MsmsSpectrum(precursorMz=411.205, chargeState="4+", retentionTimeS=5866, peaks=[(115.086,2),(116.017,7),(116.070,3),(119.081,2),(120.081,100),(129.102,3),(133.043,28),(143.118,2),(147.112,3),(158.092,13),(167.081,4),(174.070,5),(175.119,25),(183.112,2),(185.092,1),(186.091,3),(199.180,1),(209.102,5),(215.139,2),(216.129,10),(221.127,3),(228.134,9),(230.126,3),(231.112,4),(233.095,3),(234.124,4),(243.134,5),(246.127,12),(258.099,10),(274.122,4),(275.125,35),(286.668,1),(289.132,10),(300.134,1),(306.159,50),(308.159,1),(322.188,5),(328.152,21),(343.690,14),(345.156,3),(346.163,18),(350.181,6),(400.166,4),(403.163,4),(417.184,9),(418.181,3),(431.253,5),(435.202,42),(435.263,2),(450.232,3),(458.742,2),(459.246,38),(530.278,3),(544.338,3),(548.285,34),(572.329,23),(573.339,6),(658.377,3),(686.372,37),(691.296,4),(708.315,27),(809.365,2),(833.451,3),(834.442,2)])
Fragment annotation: 175.12 y1+ +R, 306.16 y2+ +M, 435.20 y3+ +E, 548.29 y4+ +L, 708.32 y5+ +C[Carbamidomethyl], 809.37 y6+ +T, 275.13 b2+ +HH, 346.16 b3+ +A, 459.25 b4+ +I, 230.13 b4++, 572.33 b5+ +L, 286.67 b5++, 686.37 b6+ +N, 343.69 b6++, 158.09 y1-NH3+, 289.13 y2-NH3+, 209.10 y3-H2O++, 530.28 y4-H2O+, 691.30 y5-NH3+, 328.15 b3-H2O+, 458.74 b8-H2O++, 431.25 a4+, 544.34 a5+, 658.38 a6+, 215.14 int LE-CO, 228.13 int LN, 243.13 int LE, 246.13 int C[Carbamidomethyl]L-CO, 274.12 int C[Carbamidomethyl]L, 322.19 int HAI, 403.16 int C[Carbamidomethyl]LE, 120.08 immonium F, 133.04 immonium C(cam)
ID: HHAILNFTC[Carbamidomethyl]LEMR
Match confidence: 99%
Runners-up: none close
Elemental formula: C71H112N22O19S2; Calculated mass: 1640.7916 Da; Matched intensity: 84%; Bond coverage: 11 of 12; Order not fixed by the main ion series: none

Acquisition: This sample is of Glycine max origin. Experimental condition: material: leaf; setting: growth chamber, vermiculite; time: 28 days after planting. The protein sample was treated with trypsin for digestion. The data come from Q Exactive HF.